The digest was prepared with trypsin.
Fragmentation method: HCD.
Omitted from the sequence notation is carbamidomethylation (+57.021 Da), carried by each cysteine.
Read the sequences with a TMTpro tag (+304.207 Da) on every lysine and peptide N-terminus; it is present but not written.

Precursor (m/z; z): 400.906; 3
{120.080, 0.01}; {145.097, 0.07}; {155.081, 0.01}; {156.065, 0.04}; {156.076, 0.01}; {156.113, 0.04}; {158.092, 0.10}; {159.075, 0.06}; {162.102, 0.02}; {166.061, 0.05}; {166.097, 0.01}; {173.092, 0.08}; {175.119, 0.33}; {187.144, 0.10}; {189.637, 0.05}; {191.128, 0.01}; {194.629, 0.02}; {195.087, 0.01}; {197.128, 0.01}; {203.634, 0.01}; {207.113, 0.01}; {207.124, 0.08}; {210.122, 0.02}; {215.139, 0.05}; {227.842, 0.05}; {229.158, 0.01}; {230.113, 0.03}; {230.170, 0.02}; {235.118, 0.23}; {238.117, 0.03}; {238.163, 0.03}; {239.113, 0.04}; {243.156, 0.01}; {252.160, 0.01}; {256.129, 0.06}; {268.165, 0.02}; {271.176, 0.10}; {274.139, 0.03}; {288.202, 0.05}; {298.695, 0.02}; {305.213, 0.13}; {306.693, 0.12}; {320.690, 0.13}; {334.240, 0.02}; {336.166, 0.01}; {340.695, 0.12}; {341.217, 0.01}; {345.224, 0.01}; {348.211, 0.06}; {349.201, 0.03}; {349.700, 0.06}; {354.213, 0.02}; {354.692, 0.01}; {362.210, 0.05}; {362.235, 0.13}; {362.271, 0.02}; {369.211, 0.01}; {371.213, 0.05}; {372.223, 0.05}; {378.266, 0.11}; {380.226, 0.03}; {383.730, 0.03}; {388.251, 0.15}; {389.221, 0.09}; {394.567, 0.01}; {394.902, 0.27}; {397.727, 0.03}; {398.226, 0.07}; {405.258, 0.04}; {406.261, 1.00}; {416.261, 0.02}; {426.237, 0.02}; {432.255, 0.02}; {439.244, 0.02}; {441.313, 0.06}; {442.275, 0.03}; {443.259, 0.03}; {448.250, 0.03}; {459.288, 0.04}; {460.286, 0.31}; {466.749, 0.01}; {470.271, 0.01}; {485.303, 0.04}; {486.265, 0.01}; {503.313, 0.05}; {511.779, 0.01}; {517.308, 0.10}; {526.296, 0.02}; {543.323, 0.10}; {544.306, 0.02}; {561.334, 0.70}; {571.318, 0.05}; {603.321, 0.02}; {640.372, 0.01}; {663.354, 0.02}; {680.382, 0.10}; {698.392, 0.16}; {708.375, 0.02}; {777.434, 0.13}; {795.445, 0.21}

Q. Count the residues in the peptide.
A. It contains 8 residues.

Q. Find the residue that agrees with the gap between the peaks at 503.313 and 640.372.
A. Gap of 137.059 observed, consistent with residue mass 137.059 for histidine (H).

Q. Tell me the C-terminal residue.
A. Arginine, i.e. R.

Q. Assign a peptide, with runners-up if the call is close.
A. TPHTATLR
Estimated confidence: 0.99
Lower-ranked matches: none

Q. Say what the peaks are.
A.
b(1)	406.261
y(5)	561.334
y(1)	175.119
y(4)	460.286
p-H2O+++	394.902
int PH	235.118
y(7)	795.445
y(6)	698.392
y(7)-H2O	777.434
tag ion	305.213
b(3)++	320.690
y(6)-H2O++	340.695
a(1)	378.266
y(6)-H2O	680.382
int TL-CO	187.144
y(1)-NH3	158.092
y(5)-H2O	543.323
y(2)-NH3	271.176
y(7)-H2O++	389.221
int PH-CO	207.124
int TA	173.092
int TA-CO	145.097
y(7)++	398.226
y(6)++	349.700
int TAT-H2O	256.129
int TL	215.139
b(2)	503.313
b(4)++	371.213
y(2)	288.202
y(3)-NH3	372.223
b(4)-H2O++	362.210
int HT	239.113
b(2)-H2O	485.303
int TAT	274.139
b(5)-H2O++	397.727
b(6)-H2O++	448.250
y(4)-NH3	443.259
y(4)-H2O	442.275
y(5)-NH3	544.306
int PHT	336.166
int TA-H2O	155.081
b(3)	640.372
int TL-H2O	197.128

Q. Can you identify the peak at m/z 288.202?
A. m/z 288.202: y(2), the last 2 residues (LR), charge 1+.